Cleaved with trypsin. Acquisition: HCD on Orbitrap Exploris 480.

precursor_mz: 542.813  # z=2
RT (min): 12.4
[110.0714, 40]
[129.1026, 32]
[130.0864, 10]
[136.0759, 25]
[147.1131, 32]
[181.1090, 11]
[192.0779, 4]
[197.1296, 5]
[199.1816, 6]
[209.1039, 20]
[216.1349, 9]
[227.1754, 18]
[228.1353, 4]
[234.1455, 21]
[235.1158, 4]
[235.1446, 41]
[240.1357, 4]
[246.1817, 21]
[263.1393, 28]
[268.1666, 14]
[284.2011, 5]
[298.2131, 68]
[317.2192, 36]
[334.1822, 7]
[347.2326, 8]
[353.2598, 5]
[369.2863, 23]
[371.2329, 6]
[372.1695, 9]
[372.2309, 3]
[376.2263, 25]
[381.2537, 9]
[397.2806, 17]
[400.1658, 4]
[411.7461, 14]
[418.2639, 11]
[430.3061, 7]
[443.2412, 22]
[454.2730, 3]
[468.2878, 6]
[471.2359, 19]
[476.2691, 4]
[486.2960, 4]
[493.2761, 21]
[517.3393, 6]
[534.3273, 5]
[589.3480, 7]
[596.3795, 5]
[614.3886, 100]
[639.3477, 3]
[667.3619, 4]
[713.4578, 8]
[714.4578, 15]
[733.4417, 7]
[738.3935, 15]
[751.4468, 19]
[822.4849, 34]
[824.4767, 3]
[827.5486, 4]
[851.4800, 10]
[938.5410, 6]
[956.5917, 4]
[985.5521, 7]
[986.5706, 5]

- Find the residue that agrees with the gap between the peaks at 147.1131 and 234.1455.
  That is a gap of 87.0324, so it matches serine (S) (residue mass 87.0320).

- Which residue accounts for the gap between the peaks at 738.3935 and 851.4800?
  gap=113.0865; residue=leucine or isoleucine (L/I); residue mass=113.0841

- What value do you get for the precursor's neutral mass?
  In daltons, 1083.611, from (m/z − 1.00728) × 2.

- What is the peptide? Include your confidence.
  VYAHPVALSK - almost certain, 99%

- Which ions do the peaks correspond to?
  110.0714 is immonium H; 129.1026 is y1-H2O; 130.0864 is y1-NH3; 136.0759 is immonium Y; 147.1131 is y1; 181.1090 is int(AH-CO); 197.1296 is int(PV); 209.1039 is int(AH); 216.1349 is y2-H2O; 234.1455 is y2; 235.1446 is a2; 263.1393 is b2; 268.1666 is int(PVA); 347.2326 is y3; 372.1695 is int(YAH); 376.2263 is y7^2; 381.2537 is int(PVAL); 411.7461 is y8^2; 418.2639 is y4; 443.2412 is a4; 471.2359 is b4; 493.2761 is y9^2; 517.3393 is y5; 596.3795 is y6-H2O; 614.3886 is y6; 667.3619 is b6; 733.4417 is y7-H2O; 738.3935 is b7; 751.4468 is y7; 822.4849 is y8; 851.4800 is b8; 985.5521 is y9